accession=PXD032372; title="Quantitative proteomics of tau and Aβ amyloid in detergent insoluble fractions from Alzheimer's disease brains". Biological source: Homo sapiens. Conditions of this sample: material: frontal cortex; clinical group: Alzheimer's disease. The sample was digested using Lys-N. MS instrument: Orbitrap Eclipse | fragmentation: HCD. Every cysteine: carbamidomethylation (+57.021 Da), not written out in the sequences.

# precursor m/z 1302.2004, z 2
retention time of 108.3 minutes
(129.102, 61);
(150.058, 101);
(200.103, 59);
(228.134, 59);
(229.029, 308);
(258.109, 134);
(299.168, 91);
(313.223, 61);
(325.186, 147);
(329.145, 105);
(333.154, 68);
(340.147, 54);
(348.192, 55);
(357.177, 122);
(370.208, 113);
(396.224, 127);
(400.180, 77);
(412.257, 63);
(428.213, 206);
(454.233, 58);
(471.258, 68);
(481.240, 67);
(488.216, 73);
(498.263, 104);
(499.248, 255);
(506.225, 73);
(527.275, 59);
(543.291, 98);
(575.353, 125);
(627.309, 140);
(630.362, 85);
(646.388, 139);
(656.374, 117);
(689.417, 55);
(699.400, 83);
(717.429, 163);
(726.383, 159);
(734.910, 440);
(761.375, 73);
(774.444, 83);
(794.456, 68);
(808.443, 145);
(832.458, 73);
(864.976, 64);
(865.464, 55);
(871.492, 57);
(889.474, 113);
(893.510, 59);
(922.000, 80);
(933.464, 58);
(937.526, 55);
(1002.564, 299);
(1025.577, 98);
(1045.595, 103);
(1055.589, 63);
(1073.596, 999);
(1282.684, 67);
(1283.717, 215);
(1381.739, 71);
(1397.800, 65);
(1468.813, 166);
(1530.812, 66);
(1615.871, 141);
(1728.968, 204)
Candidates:
1. KLAYVAAGDLAPINAFIGGLAAQEVM, 0.99
Modifications: none | Calculated mass: 2602.3829 Da | Precursor mass error: +1.3 ppm | Matched intensity: 72% | Species: Homo sapiens
Assignments: y1 (150.058), y4 (506.225), y7 (761.375), y15 (1530.812), b3 (313.223), b5 (575.353), b6 (646.388), b7 (717.429), b8 (774.444), b9 (889.474), b10 (1002.564), b11 (1073.596), b13 (1283.717), b14 (1397.800), b14^2 (699.400), b15 (1468.813), b15^2 (734.910), b16 (1615.871), b16^2 (808.443), b17 (1728.968), b17^2 (864.976), b18^2 (893.510), b19^2 (922.000), y4-H2O (488.216), b11-H2O (1055.589), a11 (1045.595), int AQ (200.103), int IN (228.134), int QE (258.109), int INA (299.168), int PIN (325.186), int AQE (329.145), int NAF (333.154), int LAY (348.192), int QEV (357.177), int APIN (396.224), int AAQE (400.180), int AQEV (428.213), int PINAF (543.291), int PINAFI (656.374)